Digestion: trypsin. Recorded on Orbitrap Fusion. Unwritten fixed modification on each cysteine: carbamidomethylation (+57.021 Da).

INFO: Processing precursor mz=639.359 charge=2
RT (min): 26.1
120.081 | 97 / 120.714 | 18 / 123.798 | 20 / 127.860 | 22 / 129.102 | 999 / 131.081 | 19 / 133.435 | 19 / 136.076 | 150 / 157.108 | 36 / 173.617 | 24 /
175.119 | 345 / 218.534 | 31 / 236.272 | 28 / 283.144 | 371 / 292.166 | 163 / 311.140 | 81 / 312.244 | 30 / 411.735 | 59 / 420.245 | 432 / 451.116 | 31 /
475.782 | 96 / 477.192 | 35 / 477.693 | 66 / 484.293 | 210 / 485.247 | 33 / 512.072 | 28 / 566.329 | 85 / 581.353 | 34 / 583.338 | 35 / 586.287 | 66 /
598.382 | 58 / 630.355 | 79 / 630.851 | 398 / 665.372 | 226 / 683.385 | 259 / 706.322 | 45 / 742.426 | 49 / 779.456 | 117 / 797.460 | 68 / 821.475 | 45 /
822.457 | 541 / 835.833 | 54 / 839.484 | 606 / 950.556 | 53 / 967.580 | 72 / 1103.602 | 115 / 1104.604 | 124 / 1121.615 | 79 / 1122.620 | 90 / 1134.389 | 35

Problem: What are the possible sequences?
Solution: FYKPGSGPLRR
ID confidence: secure

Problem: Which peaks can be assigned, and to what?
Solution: 839.484 (y8), 822.457 (y8-NH3), 420.245 (y8++), 630.851 (parent-NH3++), 283.144 (a2), 175.119 (y1), 484.293 (y9++), 292.166 (int(YK)), 136.076 (Imm-Y), 1104.604 (b10 13C), 1103.602 (b10), 120.081 (Imm-F), 475.782 (y9-NH3++), 311.140 (b2), 630.355 (parent-H2O++), 967.580 (y9), 411.735 (y8-NH3++), 598.382 (y5), 950.556 (y9-NH3), 742.426 (y7), 821.475 (y8-H2O), 157.108 (y1-H2O), 581.353 (y5-NH3)

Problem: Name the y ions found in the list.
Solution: y1, y5, y7, y8 and y9.

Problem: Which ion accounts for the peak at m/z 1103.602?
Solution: The signal at m/z 1103.602 is annotated b10: the first 10 residues (FYKPGSGPLR), charge 1+.

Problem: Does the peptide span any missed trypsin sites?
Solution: 1, C-terminal to R10.

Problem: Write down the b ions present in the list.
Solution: b2 and b10.